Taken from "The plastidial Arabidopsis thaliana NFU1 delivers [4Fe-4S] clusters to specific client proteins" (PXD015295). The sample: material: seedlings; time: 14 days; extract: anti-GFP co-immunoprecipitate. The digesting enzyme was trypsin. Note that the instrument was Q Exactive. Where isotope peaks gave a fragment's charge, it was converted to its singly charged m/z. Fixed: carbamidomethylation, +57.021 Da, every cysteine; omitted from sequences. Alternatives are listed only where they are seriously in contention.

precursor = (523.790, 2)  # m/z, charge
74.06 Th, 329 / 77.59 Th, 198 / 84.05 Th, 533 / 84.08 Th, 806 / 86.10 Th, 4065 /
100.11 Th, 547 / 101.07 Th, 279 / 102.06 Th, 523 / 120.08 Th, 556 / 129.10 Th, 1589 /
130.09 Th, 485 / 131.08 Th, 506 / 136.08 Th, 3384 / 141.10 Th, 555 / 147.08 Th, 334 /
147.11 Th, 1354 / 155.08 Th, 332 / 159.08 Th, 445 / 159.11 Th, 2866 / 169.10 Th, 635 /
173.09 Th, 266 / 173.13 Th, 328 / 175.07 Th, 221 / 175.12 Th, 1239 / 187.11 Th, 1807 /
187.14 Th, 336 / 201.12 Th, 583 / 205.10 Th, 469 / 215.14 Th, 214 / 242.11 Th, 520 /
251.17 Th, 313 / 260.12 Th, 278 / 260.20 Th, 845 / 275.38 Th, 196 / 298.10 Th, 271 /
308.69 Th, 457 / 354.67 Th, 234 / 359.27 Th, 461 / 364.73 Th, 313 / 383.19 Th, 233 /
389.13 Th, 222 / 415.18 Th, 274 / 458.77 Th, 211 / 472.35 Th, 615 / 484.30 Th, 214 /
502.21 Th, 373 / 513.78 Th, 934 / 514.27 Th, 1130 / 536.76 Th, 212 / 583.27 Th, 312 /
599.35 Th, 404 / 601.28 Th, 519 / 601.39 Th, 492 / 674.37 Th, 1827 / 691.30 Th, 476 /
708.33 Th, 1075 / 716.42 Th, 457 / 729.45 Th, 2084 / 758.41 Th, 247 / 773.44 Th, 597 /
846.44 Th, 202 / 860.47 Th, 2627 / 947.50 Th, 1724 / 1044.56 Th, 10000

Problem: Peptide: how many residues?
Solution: Peptide length = 10 residues.

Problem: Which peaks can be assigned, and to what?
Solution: 147.11 y1+, 260.20 y2+, 359.27 y3+, 472.35 y4+, 601.39 y5+, 716.42 y6+, 773.44 y7+, 860.47 y8+, 947.50 y9+, 187.11 b2+, 129.10 y1-H2O+, 130.09 y1-NH3+, 169.10 b2-H2O+, 159.11 a2+, 389.13 internal-SGDE, 415.18 internal-GDEL, 84.05 immonium E-H2O, 84.08 immonium K-NH3, 86.10 immonium L/I, 102.06 immonium E

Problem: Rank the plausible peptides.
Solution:
  VSSGDELVLK (confidence 99%)

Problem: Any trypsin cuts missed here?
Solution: No missed cleavages.

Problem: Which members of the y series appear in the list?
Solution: y1, y2, y3, y4, y5, y6, y7, y8 and y9.